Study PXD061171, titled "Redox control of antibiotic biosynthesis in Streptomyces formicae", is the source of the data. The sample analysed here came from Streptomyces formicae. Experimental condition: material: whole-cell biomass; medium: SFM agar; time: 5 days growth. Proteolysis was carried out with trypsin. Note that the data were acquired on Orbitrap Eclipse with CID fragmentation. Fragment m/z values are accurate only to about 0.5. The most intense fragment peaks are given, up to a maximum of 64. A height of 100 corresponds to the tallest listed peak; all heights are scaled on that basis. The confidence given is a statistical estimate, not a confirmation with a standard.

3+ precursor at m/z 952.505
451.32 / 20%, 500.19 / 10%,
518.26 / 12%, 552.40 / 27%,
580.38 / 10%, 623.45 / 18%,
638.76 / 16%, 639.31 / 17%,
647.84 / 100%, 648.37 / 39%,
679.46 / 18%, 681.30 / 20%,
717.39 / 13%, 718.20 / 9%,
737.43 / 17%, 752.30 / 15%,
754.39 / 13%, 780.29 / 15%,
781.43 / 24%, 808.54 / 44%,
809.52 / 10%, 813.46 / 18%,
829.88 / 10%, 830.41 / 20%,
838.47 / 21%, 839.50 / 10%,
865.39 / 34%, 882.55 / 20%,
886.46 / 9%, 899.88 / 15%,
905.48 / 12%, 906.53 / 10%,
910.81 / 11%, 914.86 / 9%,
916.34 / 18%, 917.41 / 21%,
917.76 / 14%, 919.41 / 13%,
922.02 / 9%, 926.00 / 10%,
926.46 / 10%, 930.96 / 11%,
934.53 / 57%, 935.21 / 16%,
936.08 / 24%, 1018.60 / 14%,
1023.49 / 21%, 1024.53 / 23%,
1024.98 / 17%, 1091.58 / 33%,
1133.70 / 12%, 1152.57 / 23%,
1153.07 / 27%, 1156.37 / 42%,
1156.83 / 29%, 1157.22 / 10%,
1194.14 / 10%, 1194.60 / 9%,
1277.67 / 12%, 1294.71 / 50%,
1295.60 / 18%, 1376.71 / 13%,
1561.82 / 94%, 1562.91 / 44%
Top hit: FK(+304.21)VEPLDDQGQPSSGQTNATK(+304.21)
Assignment confidence: 99%
Runners-up: none in contention
Modified residues: a TMTpro tag on K2 and a TMTpro tag on K21; Cleavages seen: 16 of 20; Protein: Branched-chain amino acid ABC transporter, amino acid-binding protein (KY5_1964, A0A291Q5U5); Position in protein: 82-102; Stretches of unproven order: F1-K2, D8-Q9, G15-Q16
Fragment annotation:
451.32,y1 +K(+304.21)
552.40,y2 +T
623.45,y3 +A
737.43,y4 +N
838.47,y5 +T
1023.49,y7 +GQ
1294.71,y10 +PSS
647.84,y10(2+)
919.41,y15(2+)
1024.53,y17(2+) +PL
580.38,b2 +FK(+304.21)
679.46,b3 +V
808.54,b4 +E
905.48,b5 +P
1018.60,b6 +L
1133.70,b7 +D
1376.71,b9 +DQ
717.39,b10(2+) +G
1561.82,b11 +Q
781.43,b11(2+)
830.41,b12(2+) +P
1153.07,b19(2+)
1277.67,y10-17
1194.14,b20-18(2+)
809.52,b4+i
839.50,y5+i
1295.60,y10+i
1562.91,b11+i